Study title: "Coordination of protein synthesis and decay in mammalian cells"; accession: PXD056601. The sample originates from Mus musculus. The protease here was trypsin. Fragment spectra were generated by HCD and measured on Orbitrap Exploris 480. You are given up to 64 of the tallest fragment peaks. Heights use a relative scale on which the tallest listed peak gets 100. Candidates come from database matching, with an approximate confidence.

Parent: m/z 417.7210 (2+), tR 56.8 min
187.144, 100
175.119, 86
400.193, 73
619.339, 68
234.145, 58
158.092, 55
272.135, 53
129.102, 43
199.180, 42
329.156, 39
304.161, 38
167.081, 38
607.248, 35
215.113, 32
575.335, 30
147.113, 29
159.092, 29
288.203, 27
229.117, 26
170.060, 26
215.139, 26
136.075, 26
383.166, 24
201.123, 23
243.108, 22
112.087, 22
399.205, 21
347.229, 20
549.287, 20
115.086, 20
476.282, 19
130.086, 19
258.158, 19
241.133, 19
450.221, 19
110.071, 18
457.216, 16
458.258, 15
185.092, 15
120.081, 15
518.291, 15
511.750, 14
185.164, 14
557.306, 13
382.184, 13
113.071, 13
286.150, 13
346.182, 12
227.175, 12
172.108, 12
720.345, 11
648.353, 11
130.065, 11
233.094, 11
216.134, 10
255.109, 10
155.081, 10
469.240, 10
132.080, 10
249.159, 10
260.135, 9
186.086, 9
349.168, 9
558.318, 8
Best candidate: WVVTDSK
Assignment confidence: 90%
Mods: none; Elemental formula: C38H59N9O12; Calculated mass: 833.4283 Da; Error: -1.0 ppm; Share of listed intensity explained: 17%; Cleavages seen: 6 of 6; Protein match: Disco-interacting protein 2 homolog B (Dip2b, Q3UH60); Position in protein: 485-491; Taxon: Mus musculus; Precursor neutral mass: 833.427 Da; Order not fixed by the main ion series: none
Ion assignments: y(1) at 147.113, y(2) at 234.145, y(3) at 349.168, y(4) at 450.221, y(5) at 549.287, y(6) at 648.353, b(2) at 286.150, y(1)-H2O at 129.102, y(1)-NH3 at 130.086, y(2)-H2O at 216.134, a(2) at 258.158, imm W at 159.092